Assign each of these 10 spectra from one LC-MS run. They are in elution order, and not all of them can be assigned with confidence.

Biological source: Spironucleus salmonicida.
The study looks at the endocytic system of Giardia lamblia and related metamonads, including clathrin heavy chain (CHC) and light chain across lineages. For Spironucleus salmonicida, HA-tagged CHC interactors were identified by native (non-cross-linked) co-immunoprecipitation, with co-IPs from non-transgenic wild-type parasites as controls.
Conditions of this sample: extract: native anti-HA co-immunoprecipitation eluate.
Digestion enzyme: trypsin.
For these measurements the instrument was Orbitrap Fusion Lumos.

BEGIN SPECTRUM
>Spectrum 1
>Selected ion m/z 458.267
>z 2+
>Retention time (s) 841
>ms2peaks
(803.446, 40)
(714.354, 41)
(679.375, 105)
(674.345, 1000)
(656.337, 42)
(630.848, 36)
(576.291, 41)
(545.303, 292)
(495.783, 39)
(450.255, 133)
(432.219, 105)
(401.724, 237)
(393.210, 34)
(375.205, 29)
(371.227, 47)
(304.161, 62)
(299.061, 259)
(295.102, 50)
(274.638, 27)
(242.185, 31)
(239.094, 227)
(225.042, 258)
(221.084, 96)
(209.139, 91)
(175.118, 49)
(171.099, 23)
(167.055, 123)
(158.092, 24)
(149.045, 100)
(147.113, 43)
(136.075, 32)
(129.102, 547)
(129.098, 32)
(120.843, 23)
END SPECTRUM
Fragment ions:
m/z 175.118: y1 +R
m/z 304.161: y2 +E
m/z 432.219: y3 +Q
m/z 545.303: y4 +I
m/z 674.345: y5 +E
m/z 401.724: y6++ +K
m/z 242.185: b2 +LK
m/z 371.227: b3 +E
m/z 158.092: y1-NH3
m/z 656.337: y5-H2O
m/z 393.210: y6-NH3++
Best hit: LKEIQER
Conf.: probable, 90%
Other contenders: n/a
Modifications: none

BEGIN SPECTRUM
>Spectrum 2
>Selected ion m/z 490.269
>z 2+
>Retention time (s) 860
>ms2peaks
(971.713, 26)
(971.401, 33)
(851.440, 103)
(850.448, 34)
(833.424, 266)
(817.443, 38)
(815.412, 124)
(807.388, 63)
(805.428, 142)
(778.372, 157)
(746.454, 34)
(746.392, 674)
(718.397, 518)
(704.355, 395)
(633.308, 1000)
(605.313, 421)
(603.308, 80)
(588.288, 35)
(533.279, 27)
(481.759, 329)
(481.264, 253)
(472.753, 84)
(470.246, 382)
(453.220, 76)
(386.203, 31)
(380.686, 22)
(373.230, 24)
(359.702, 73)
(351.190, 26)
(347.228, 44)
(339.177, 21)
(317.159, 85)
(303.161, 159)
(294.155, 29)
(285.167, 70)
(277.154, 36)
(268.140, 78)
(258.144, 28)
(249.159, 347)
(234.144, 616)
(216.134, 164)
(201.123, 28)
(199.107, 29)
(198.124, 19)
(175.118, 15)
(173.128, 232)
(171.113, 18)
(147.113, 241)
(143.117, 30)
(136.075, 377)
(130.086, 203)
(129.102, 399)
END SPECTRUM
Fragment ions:
m/z 147.113: y1 +K
m/z 234.144: y2 +S
m/z 347.228: y3 +L
m/z 285.167: b2 +QR
m/z 470.246: b4 +AN
m/z 633.308: b5 +Y
m/z 317.159: b5++
m/z 746.392: b6 +L
m/z 833.424: b7 +S
m/z 129.102: y1-H2O
m/z 130.086: y1-NH3
m/z 216.134: y2-H2O
m/z 268.140: b2-NH3
m/z 339.177: b3-NH3
m/z 453.220: b4-NH3
m/z 815.412: b7-H2O
m/z 605.313: a5
m/z 718.397: a6
m/z 805.428: a7
m/z 481.264: parent-H2O++
m/z 481.759: parent-NH3++
m/z 173.128: int(LS-CO)
m/z 201.123: int(LS)
m/z 249.159: int(YL-CO)
m/z 277.154: int(YL)
m/z 136.075: imm(Y)
Best hit: QRANYLSK
Conf.: probable, 85%
Other contenders: n/a
Modifications: none; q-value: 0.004; Organism: Spironucleus salmonicida

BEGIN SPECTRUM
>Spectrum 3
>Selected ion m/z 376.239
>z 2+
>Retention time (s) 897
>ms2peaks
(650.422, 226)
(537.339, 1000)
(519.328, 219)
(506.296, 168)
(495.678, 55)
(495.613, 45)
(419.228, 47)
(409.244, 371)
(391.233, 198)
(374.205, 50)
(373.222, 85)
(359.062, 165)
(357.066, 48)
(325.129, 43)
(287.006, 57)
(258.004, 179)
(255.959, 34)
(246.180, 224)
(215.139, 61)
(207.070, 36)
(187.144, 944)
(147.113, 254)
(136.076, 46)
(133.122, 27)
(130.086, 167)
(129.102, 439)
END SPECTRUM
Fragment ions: -
Best hit: no peptide assigned

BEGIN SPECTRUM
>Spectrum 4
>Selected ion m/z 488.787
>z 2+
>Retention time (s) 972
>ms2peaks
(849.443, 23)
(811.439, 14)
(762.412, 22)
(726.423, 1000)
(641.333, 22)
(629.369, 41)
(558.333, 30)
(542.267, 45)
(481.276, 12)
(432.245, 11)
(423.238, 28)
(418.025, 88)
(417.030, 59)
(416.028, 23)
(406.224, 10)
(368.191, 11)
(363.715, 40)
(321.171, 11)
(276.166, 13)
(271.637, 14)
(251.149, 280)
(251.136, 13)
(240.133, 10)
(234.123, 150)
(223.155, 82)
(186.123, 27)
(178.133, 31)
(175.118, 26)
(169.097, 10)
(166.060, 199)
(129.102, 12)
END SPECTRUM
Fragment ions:
m/z 175.118: y1 +R
m/z 558.333: y5
m/z 629.369: y6 +A
m/z 726.423: y7 +P
m/z 363.715: y7++
m/z 432.245: y8++ +H
m/z 251.149: b2 +IH
m/z 223.155: a2
m/z 169.097: int(PA)
m/z 240.133: int(PAA)
m/z 368.191: int(PAAQ)
m/z 481.276: int(PAAQL)
Best hit: IHPAAQLAR
Conf.: probable, 90%
Other contenders: n/a
Modifications: none; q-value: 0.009; Organism: Spironucleus salmonicida

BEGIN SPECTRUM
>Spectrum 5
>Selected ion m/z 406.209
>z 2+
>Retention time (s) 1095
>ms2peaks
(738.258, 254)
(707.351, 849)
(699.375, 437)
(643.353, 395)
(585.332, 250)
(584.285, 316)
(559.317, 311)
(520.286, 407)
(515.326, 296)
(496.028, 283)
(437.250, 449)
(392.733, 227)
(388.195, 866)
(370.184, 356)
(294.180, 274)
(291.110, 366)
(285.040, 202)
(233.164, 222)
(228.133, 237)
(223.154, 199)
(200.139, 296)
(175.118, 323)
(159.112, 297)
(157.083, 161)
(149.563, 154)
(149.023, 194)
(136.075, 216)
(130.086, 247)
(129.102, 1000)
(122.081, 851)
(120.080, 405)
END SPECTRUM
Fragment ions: -
Best hit: unassigned

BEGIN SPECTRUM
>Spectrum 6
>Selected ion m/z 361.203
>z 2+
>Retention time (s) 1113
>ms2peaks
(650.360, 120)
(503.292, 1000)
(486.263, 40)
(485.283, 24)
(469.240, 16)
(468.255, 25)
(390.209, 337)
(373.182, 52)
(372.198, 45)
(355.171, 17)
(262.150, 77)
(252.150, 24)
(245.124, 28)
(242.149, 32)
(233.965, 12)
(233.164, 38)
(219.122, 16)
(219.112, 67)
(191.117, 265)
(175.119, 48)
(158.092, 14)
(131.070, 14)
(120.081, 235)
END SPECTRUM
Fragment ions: -
Best hit: no confident match

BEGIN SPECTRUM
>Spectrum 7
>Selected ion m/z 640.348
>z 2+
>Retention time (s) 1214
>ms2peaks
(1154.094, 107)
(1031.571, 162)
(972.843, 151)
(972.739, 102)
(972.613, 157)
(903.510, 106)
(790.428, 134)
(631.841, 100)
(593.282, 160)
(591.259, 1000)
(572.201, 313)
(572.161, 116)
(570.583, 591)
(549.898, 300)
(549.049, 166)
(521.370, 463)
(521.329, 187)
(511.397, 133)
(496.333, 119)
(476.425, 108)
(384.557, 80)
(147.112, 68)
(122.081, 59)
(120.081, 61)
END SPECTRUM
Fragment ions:
m/z 147.112: y1 +K
m/z 790.428: y7
m/z 903.510: y8 +L
m/z 1031.571: y9 +Q
m/z 631.841: parent-NH3++
m/z 120.081: imm(F)
Best hit: FTQLDEGLTKK
Conf.: probable, 90%
Other contenders: n/a
Modifications: none; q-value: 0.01; Organism: Spironucleus salmonicida

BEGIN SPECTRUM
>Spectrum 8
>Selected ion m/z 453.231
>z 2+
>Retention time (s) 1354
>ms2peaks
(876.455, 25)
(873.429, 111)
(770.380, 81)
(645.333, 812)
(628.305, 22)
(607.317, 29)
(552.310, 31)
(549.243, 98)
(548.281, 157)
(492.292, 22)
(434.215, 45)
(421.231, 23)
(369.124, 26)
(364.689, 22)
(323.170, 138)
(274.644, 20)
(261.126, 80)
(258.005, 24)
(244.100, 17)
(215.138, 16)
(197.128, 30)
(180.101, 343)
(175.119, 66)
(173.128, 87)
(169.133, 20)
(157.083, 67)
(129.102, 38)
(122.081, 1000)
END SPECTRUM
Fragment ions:
m/z 175.119: y1 +R
m/z 548.281: y4 +PFE
m/z 274.644: y4++
m/z 645.333: y5 +P
m/z 323.170: y5++
m/z 261.126: b2 +IM[Oxidation]
m/z 628.305: y5-NH3
m/z 197.128: b2-CH4SO
m/z 421.231: parent-CH4SO++
Best hit: IM[Oxidation]PPFER
Conf.: likely, 65%
Other contenders: n/a

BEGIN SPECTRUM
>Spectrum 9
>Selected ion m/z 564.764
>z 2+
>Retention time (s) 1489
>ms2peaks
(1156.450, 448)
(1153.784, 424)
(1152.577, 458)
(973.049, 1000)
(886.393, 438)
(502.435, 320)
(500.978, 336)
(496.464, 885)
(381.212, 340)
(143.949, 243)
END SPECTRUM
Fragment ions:
m/z 381.212: y3 +FSK
m/z 886.393: y7
Best hit: EIDQFDFSK
Conf.: likely, 75%
Other contenders: n/a

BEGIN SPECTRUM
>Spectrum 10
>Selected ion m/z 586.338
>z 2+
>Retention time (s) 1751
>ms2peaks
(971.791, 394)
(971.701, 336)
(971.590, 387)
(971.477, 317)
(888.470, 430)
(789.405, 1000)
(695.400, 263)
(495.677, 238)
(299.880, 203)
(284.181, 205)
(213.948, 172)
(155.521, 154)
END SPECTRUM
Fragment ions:
m/z 789.405: y7
m/z 888.470: y8 +V
Best hit: VALVEALTEAR
Conf.: possible, 60%
Other contenders: n/a